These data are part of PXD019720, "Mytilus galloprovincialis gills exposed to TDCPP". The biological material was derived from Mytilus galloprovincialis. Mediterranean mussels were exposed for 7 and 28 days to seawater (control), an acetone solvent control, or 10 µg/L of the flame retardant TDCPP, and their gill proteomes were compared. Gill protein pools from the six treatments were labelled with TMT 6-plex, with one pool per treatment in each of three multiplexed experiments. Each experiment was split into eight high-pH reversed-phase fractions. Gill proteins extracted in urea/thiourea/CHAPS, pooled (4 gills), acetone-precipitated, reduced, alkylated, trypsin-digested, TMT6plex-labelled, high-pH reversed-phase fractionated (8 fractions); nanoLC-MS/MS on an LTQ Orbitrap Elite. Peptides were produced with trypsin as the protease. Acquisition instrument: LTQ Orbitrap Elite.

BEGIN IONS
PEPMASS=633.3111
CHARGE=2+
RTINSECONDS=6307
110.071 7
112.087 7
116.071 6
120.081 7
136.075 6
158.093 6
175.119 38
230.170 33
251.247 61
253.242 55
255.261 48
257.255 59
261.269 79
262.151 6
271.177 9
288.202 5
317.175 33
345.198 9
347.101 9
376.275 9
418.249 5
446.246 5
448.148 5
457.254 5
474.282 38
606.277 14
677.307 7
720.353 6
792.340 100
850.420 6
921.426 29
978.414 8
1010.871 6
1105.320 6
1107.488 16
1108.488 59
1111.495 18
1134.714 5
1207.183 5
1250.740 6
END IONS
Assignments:
mz,ion
792.34,b5
474.28,y3
175.12,y1
230.17,intact tag
921.43,y7
606.28,b3
347.10,internal C[+57.0215]AD
271.18,y2-NH3
345.20,b1
978.41,b6
677.31,b4
112.09,R-NH3 immonium
158.09,y1-NH3
448.15,internal TC[+57.0215]AD
418.25,a2
288.20,y2
457.25,y3-NH3
446.25,b2
Proposed peptide: [+229.1629]-DTC[+57.0215]ADWLR 0.99
Mods: a TMT 6/10/11-plex tag on the N-terminus and carbamidomethylation on C3 | Monoisotopic mass: 1264.6073 Da | Error: +0.3 ppm | Share of listed intensity explained: 40% | Protein match: Cytoplasmic FMR1-interacting protein (MGAL_10B046681, A0A8B6F6V7) | Residues: 521-528 | Order taken from the database: none